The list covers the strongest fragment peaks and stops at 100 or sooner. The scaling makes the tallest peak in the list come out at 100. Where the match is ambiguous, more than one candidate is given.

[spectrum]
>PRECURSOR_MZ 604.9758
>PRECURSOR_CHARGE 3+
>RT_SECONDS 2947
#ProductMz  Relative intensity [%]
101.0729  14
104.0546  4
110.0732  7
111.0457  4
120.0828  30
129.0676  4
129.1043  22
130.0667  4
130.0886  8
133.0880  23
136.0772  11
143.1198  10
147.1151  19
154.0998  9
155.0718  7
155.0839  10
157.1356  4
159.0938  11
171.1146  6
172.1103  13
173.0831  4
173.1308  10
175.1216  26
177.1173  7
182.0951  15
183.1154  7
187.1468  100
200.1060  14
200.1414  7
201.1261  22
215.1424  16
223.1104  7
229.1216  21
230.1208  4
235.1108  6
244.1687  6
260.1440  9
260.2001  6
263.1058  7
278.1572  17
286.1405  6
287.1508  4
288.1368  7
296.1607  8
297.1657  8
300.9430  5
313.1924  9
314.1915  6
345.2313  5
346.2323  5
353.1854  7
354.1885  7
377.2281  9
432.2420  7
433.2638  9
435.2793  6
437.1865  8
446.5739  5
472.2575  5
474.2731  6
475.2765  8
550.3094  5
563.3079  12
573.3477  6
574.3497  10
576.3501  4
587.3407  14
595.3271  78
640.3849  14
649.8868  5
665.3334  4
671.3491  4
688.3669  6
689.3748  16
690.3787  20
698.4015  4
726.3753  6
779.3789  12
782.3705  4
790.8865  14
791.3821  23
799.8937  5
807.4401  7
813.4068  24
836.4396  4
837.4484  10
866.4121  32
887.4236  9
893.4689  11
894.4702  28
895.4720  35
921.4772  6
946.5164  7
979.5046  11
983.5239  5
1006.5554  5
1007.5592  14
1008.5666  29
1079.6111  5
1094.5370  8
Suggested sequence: TIQEKDDGISYWVMK, probability 99%
Formula: C81H125N19O26S
Calculated mass: 1811.8764 Da
Intensity explained: 28%
Backbone bonds with an ion: 9 of 14
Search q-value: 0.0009
Stretches of unproven order: T1-I2, Q3-D7
Fragment annotation:
ion	m/z
a2	187.1468
y6	813.4068
y13-NH3²⁺	791.3821
y1-H2O	129.1043
y1	147.1151
y2	278.1572
b2	215.1424
immonium Q	101.0729
y13-H2O²⁺	790.8865
y4	563.3079
immonium W	159.0938
immonium Y	136.0772
b8	887.4236
y3	377.2281
y1-NH3	130.0886
SYW internal	437.1865
y5	726.3753
y8	983.5239
y13²⁺	799.8937
immonium M	104.0546
Probable second peptide in the scan: LDISNDDFIR/2 at m/z 604.31, with y1 175.1216, b2 229.1216, y3 435.2793, y4 550.3094, y5 665.3334, y6 779.3789, y7 866.4121, y8 979.5046

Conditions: Conditions of this sample: material: bacterial cells; medium: meat simulation medium; time: exponential growth phase. Protease used: trypsin. These are HCD spectra acquired on Q Exactive HF-X.